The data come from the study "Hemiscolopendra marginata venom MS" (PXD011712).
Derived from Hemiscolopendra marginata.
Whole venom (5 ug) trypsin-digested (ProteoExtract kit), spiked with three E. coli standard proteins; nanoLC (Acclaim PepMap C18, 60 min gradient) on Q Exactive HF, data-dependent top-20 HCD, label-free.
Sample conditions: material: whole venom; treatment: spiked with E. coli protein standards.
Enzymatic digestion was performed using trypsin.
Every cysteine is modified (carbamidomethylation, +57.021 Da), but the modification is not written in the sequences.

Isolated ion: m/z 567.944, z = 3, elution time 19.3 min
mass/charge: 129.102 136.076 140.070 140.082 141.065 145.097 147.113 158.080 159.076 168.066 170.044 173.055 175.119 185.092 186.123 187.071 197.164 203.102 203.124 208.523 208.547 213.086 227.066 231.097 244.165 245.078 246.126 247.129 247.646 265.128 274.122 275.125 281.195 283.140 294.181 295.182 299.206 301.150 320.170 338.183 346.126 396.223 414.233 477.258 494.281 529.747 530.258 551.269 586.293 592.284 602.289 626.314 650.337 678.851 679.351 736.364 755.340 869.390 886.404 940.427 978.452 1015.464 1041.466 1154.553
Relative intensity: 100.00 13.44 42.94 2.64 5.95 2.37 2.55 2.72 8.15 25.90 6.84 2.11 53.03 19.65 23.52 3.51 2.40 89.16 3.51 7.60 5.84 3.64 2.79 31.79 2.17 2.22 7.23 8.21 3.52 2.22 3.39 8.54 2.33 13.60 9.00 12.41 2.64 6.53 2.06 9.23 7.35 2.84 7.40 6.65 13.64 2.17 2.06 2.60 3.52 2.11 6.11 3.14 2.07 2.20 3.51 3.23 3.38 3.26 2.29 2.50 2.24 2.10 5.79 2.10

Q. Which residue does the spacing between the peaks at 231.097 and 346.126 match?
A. Delta = 115.029; match: aspartate (D) (residue mass 115.027).

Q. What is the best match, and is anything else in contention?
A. TEDGKLTANYDYRR [secure]

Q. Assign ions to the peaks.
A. 203.102: a2, 175.119: y1, 231.097: b2, 494.281: y3, 136.076: imm. Y, 414.233: internal-DGKL, 346.126: b3, 477.258: y3-17, 301.150: internal-DGK, 1041.466: y8-17, 213.086: b2-18, 586.293: y9^2+, 247.646: y3^2+, 679.351: y11^2+ iso1, 755.340: y5-17, 869.390: y6-17, 736.364: y12^2+, 626.314: b6-18, 299.206: internal-GKL, 940.427: y7-17, 886.404: y6, 678.851: y11^2+, 529.747: y8^2+, 592.284: y4-17, 1154.553: y9-17, 650.337: y10^2+

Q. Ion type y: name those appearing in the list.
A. y1, y3, y6, y8, y9, y10, y11 and y12.

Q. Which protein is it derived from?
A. Scol-GGT (A0A646QER6), residues 552 to 565; it is shared, with other genes numbering 3.

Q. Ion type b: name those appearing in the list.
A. b2 and b3.

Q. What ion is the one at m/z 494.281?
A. Peak at m/z 494.281, assigned y3: the last 3 residues (YRR), charge 1+.